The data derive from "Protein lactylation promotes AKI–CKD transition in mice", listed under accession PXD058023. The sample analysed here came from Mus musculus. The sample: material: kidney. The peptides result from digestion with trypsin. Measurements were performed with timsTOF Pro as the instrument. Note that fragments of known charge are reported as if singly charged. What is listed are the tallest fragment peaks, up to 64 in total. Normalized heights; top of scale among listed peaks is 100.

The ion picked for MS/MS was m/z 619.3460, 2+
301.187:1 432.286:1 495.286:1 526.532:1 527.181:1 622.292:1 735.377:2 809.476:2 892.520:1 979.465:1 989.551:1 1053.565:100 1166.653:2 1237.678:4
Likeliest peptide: AIPM(ox)YK(hib)IATK 40%
Observed mass: 1236.677 Da
Explained peaks:
301.187,y3-H2O+
432.286,y4+
622.292,internal PM(ox)YK(hib)
735.377,internal PM(ox)YK(hib)I
809.476,y6+
892.520,y7-CH4SO+
1053.565,y8+
1166.653,y9+
1237.678,prec+